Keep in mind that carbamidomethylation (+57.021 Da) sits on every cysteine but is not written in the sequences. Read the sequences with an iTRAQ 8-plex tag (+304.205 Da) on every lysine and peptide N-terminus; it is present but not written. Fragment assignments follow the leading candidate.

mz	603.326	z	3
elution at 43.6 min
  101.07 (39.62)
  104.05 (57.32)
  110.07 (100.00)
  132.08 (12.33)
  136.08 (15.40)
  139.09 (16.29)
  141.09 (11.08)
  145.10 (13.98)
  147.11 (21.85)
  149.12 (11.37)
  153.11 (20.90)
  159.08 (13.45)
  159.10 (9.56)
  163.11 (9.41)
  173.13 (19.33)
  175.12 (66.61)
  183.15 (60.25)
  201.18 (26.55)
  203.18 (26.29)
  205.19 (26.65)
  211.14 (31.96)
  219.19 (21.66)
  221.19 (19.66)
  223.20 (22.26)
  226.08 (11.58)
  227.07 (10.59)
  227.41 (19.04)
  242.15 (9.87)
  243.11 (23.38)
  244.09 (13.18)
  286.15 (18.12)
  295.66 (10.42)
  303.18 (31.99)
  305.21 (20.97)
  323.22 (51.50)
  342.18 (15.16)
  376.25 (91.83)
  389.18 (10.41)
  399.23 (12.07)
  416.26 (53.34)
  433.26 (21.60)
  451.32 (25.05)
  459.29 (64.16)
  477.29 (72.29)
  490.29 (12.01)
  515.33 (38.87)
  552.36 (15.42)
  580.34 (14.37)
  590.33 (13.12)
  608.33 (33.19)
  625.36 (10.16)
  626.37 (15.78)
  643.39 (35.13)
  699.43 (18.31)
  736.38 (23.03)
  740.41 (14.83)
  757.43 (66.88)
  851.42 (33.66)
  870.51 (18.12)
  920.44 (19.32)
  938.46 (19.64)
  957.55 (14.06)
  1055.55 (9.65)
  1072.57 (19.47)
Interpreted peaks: y1+ +R = 175.12; y2+ +Q = 303.18; y3+ +L = 416.26; y4+ +V = 515.33; y5+ +Q = 643.39; y6+ +N = 757.43; y7+ +L = 870.51; y8+ +S = 957.55; y9+ +D = 1072.57; b1+ +A = 376.25; b2+ +T = 477.29; b3+ +M = 608.33; b4+ +Q = 736.38; b5+ +D = 851.42; b6+ +S = 938.46; y2-NH3+ = 286.15; y3-NH3+ = 399.23; y5-NH3+ = 626.37; y6-NH3+ = 740.41; y9-NH3+ = 1055.55; b2-H2O+ = 459.29; b3-H2O+ = 590.33; b6-H2O+ = 920.44; a3+ = 580.34; internal LQ = 242.15; internal NQ = 243.11; internal QD = 244.09; internal NQV = 342.18; imm(Q) = 101.07; imm(M) = 104.05
Plausible peptides:
1. ATMQDSLNQVLQR 99%
Modified residues: only the fixed ones
Formula: C68[13C]7H130N23[15N]O25S
Intensity explained: 56%
Neutral mass: 1806.956 Da
Order taken from the database: none

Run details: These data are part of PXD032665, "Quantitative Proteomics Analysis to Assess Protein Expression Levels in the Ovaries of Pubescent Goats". Sample species: Capra hircus. Experimental condition: strain: Anhui white goat; material: ovary; itraq mix: prepubertal and pubertal ovaries. Peptides were generated by digestion with trypsin. Spectrometer: Q Exactive HF.